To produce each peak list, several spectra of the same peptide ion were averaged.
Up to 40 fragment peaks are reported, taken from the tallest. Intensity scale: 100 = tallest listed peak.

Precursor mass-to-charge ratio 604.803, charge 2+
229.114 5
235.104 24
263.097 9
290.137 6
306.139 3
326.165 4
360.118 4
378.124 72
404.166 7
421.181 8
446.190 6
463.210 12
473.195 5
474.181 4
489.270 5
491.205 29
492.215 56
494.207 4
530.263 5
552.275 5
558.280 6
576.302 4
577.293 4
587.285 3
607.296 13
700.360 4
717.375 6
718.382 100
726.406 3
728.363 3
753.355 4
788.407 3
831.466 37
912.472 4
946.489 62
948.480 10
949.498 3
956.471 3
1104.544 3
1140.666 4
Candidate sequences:
1) DFDLILAMDR (0.99)
Theoretical neutral mass: 1207.5907 Da | Explained intensity: 81% | Order not shown by the fragments: D1-F2, D9-R10
What each peak is:
m/z 290.137: y2
m/z 421.181: y3
m/z 492.215: y4
m/z 718.382: y6
m/z 831.466: y7
m/z 946.489: y8
m/z 263.097: b2
m/z 378.124: b3
m/z 491.205: b4
m/z 717.375: b6
m/z 788.407: b7
m/z 587.285: y5-H2O
m/z 700.360: y6-H2O
m/z 360.118: b3-H2O
m/z 473.195: b4-H2O
m/z 235.104: a2
m/z 463.210: a4
m/z 229.114: internal DL
m/z 489.270: internal FDLI

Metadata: The sample is from Zea mays. Fragmentation = CID.